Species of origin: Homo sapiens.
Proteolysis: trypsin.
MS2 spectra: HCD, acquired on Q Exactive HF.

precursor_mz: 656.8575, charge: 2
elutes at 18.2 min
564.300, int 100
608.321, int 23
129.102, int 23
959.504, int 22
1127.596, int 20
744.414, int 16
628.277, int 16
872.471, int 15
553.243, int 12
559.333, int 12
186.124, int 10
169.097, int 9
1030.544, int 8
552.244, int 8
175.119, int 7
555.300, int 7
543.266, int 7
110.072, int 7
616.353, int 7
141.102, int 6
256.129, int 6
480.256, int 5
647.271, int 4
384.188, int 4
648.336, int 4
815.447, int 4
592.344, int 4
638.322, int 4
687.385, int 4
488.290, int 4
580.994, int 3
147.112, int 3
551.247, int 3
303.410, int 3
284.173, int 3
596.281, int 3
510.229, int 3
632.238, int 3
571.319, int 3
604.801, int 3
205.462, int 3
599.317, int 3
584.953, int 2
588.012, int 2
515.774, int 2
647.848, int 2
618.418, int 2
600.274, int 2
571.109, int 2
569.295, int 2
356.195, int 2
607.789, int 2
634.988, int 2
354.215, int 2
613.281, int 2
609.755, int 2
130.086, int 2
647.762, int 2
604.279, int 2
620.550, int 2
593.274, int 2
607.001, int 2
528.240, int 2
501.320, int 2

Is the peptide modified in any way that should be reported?
No, none to report.

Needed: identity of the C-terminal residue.
That is arginine (R).

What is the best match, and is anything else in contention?
GKPASGAGAGAGAGKR (confidence 0.99)

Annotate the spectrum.
564.300 [y14++], 608.321 [b8-H2O], 959.504 [y12], 1127.596 [y14], 744.414 [y9], 872.471 [y11], 559.333 [y6], 186.124 [b2], 169.097 [b2-NH3], 1030.544 [y13], 175.119 [y1], 555.300 [y14-H2O++], 616.353 [y7], 256.129 [PAS internal], 480.256 [y12++], 384.188 [PASGA internal], 648.336 [prec-NH3++], 815.447 [y10], 687.385 [y8], 488.290 [y5], 599.317 [y7-NH3], 515.774 [y13++], 647.848 [prec-H2O++], 354.215 [b4]